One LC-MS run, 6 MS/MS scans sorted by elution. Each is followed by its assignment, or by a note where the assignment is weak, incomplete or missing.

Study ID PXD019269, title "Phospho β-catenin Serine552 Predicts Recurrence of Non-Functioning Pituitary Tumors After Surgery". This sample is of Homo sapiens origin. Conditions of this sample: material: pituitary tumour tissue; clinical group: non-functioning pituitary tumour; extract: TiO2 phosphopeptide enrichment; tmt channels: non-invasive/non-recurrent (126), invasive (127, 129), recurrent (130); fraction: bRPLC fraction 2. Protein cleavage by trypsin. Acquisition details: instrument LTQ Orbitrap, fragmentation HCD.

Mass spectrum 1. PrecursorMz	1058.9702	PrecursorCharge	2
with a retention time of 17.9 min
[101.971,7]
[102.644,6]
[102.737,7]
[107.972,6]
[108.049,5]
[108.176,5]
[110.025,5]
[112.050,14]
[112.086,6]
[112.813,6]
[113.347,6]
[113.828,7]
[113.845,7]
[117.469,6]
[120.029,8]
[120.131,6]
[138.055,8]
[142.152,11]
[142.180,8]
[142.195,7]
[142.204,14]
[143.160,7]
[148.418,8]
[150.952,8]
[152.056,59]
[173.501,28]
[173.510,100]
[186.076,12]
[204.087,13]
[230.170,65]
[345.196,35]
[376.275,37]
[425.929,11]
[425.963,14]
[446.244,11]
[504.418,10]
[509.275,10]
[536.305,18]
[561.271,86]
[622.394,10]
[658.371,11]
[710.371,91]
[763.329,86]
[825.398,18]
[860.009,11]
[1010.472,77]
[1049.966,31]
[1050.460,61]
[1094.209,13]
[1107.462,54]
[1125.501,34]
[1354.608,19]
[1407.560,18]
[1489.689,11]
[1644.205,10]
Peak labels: 376.28 y1 +K[TMT6plex] | 536.31 y2 +C[Carbamidomethyl] | 710.37 y4 +SS | 825.40 y5 +D | 1010.47 y7 +AN | 1125.50 y8 +D | 1354.61 y10 +TQ | 345.20 b1 +[TMT6plex]-D | 446.24 b2 +T | 561.27 b3 +D | 763.33 b5 +SD | 1107.46 b8 +TQD | 1407.56 b11 +AND | 1049.97 parent-H2O(2+) | 1050.46 parent-NH3(2+) | 230.17 tag ion
Candidate sequences:
  [TMT6plex]-DTDSDTQDANDSSC[Carbamidomethyl]K[TMT6plex] | 99%
Theoretical neutral mass: 2115.9268 Da | Share of listed intensity explained: 60% | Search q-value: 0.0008

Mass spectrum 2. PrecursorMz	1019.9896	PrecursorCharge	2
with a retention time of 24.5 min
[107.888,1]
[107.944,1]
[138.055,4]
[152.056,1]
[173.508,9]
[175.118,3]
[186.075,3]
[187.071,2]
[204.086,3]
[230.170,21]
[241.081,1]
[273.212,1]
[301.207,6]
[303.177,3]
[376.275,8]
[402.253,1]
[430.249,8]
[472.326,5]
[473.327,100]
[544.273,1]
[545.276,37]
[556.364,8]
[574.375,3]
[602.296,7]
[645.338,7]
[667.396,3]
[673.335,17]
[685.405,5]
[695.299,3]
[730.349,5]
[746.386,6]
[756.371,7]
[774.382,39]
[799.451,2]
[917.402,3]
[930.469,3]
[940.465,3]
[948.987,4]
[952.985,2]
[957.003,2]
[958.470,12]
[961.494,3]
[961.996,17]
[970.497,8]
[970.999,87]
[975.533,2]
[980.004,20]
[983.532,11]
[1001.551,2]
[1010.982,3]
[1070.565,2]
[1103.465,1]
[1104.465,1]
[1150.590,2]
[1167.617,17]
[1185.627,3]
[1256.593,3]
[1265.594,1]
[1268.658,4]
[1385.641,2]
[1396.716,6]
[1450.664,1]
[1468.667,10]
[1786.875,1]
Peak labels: 376.28 y1 +K[TMT6plex] | 473.33 y2 +P | 1265.59 y9 | 301.21 b1 +[TMT6plex]-A | 430.25 b2 +E | 545.28 b3 +D | 602.30 b4 +G | 673.34 b5 +A | 774.38 b6 +T | 958.47 b8 +PS | 1256.59 b11 +PSN | 1385.64 b12 +E | 556.36 y3-H3PO4 | 685.41 y4-H3PO4 | 799.45 y5-H3PO4 | 983.53 y7-H3PO4 | 1070.57 y8-H3PO4 | 1167.62 y9-H3PO4 | 1268.66 y10-H3PO4 | 1396.72 y12-H3PO4 | 756.37 b6-H2O | 940.47 b8-H2O | 1468.67 b13-H3PO4 | 273.21 a1 | 402.25 a2 | 645.34 a5 | 746.39 a6 | 930.47 a8 | 971.00 parent-H3PO4(2+) | 1010.98 parent-H2O(2+) | 230.17 tag ion
Candidate sequences:
  [TMT6plex]-AEDGATPSPSNET[Phospho]PK[TMT6plex] | 99%
Theoretical neutral mass: 2037.9662 Da | Share of listed intensity explained: 78% | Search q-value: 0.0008

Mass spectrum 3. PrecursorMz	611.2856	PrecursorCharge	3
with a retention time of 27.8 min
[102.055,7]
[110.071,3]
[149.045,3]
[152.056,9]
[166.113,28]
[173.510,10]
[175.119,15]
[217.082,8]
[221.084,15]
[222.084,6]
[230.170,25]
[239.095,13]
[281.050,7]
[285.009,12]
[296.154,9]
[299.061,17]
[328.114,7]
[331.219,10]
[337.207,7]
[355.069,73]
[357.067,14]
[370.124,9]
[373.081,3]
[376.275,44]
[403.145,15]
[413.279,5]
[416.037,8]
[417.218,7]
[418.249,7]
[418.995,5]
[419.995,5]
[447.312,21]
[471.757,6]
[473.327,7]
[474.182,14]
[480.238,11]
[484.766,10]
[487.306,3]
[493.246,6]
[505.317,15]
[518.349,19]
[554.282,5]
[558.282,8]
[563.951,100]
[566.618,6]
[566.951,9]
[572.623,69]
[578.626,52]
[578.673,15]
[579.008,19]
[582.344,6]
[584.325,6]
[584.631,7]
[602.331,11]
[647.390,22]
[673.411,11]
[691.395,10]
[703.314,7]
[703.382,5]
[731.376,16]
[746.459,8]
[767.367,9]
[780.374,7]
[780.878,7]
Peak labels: 175.12 y1 +R | 166.11 y2(2+) +R | 296.15 y4(2+) +ME | 417.22 y6(2+) +LE | 331.22 b1 +[TMT6plex]-T | 418.25 b2 +S | 602.33 b4 +PS | 731.38 b5 +E | 703.31 y5-NH3 | 584.33 b4-H2O | 780.37 b12-H3PO4(2+) | 487.31 a3 | 703.38 a5 | 578.63 parent-H3PO4(3+) | 102.06 Imm-E | 230.17 tag ion | 780.88 b12-H3PO4(2+)+i
Candidate sequences:
  [TMT6plex]-TSPSETS[Phospho]LEMERR | 70%
  [TMT6plex]-TSPSET[Phospho]SLEMERR | 25%
Too few site-determining ions to place the modification firmly.

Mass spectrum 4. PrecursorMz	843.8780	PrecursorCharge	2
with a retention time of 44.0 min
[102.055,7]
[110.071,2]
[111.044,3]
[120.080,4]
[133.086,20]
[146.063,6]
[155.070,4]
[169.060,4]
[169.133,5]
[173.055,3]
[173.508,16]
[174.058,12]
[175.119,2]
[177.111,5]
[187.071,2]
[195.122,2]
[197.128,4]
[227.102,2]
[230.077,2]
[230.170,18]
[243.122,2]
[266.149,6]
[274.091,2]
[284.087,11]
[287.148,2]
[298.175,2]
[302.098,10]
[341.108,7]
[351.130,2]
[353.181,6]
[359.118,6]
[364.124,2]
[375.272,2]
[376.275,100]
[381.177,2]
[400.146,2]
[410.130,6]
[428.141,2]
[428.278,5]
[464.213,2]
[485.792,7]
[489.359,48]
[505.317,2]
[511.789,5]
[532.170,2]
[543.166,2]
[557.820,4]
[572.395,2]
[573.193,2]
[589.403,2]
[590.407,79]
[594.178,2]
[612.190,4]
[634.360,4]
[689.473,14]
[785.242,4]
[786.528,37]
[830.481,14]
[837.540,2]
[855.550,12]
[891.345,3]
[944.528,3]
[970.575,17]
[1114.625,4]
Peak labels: 376.28 y1 +K[TMT6plex] | 489.36 y2 +I | 590.41 y3 +T | 689.47 y4 +V | 786.53 y5 +P | 174.06 b1 +[Acetyl]-M | 532.17 b5 | 572.40 y3-H2O | 855.55 y6-H3PO4 | 428.28 y6-H3PO4(2+) | 970.58 y7-H3PO4 | 485.79 y7-H3PO4(2+) | 1114.63 y9-H3PO4 | 557.82 y9-H3PO4(2+) | 146.06 a1 | 169.06 EG-H2O internal | 169.13 PV-CO internal | 173.06 GD internal | 187.07 EG internal | 197.13 PV internal | 230.08 GDG internal | 284.09 EGD-H2O internal | 298.18 PVT internal | 302.10 EGD internal | 359.12 EGDG internal | 364.12 S[Phospho]PV internal | 102.06 Imm-E | 230.17 tag ion
Candidate sequences:
  [Acetyl]-MEGDGSDS[Phospho]PVTIK[TMT6plex] | 99%
Theoretical neutral mass: 1685.7422 Da | Share of listed intensity explained: 74%

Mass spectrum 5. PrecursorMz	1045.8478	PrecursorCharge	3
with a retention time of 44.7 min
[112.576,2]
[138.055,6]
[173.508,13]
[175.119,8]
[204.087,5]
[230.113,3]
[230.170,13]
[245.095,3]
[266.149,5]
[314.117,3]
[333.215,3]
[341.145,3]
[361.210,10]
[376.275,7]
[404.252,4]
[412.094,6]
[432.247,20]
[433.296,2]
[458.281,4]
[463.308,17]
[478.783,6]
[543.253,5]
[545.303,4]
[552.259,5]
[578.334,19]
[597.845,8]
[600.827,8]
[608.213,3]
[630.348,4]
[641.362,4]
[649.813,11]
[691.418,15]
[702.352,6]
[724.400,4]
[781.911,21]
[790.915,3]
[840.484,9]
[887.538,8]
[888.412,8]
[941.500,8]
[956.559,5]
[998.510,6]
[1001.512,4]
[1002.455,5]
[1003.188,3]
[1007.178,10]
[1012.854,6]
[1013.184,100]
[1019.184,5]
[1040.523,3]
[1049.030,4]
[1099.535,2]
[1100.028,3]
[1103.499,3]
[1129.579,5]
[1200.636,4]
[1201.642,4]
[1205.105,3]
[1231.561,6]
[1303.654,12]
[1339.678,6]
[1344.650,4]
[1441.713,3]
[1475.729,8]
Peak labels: 175.12 y1 +R | 545.30 y4 +QIE | 941.50 y8 | 1129.58 y10 +ST | 1475.73 y14 | 361.21 b1 +[TMT6plex]-M | 432.25 b2 +A | 630.35 b4 +PT | 840.48 b6 +PI | 597.85 b9(2+) +PTR | 641.36 b10(2+) +S | 1099.54 y21-H3PO4(2+) | 1303.65 y25-H3PO4(2+) | 724.40 b12-H3PO4(2+) | 781.91 b13-H3PO4(2+) | 998.51 b18-H3PO4(2+) | 1049.03 b19-H3PO4(2+) | 333.22 a1 | 404.25 a2 | 1013.18 parent-H3PO4(3+) | 230.17 tag ion | 1100.03 y21-H3PO4(2+)+i
Candidate sequences:
  [TMT6plex]-MAPTPIPTRSPS[Phospho]DSSTASTPVAEQIER | 60%
  [TMT6plex]-MAPTPIPTRS[Phospho]PSDSSTASTPVAEQIER | 40%
Too few site-determining ions to place the modification firmly.

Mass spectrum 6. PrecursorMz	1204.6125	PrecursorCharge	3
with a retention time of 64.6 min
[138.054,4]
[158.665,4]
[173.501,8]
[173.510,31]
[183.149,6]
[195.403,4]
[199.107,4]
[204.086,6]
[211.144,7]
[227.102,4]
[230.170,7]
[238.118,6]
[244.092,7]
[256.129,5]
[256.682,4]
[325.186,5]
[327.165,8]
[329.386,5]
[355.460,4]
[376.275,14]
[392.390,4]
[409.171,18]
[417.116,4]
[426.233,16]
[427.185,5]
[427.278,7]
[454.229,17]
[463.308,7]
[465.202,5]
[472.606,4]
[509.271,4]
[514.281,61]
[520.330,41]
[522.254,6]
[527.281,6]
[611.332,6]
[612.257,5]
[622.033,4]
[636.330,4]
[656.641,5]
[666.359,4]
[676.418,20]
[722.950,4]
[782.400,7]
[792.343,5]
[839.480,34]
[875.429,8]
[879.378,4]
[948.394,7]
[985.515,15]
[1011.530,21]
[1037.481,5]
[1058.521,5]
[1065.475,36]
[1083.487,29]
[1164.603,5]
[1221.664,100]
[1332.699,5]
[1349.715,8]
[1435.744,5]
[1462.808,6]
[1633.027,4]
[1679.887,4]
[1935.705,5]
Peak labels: 376.28 y1 +K[TMT6plex] | 463.31 y2 +S | 520.33 y3 +G | 676.42 y5 +GV | 839.48 y6 +Y | 1011.53 y8 +GD | 1221.66 y10 +PL | 611.33 y10(2+) | 1349.72 y11 +Q | 1462.81 y12 +L | 612.26 b3 +[TMT6plex]-SNT[Phospho] | 1083.49 b8 | 1332.70 y11-NH3 | 666.36 y11-H2O(2+) | 1164.60 y21-NH3(2+) | 514.28 b3-H3PO4 | 792.34 b5-H2O | 879.38 b6-H2O | 985.52 b8-H3PO4 | 1065.48 b8-H2O | 183.15 PL-CO internal | 199.11 PT internal | 211.14 PL internal | 238.12 PSA-H2O internal | 244.09 NE internal | 256.13 PSA internal | 325.19 PLN internal | 327.17 PSAA internal | 426.23 TPLN internal | 454.23 PLNE internal | 527.28 PSAAVT internal | 230.17 tag ion
Candidate sequences:
  [TMT6plex]-SNT[Phospho]PTSSVPSAAVTPLNESLQPLGDYGVGSK[TMT6plex] | 80%
  [TMT6plex]-S[Phospho]NTPTSSVPSAAVTPLNESLQPLGDYGVGSK[TMT6plex] | 5%
Too few site-determining ions to place the modification firmly.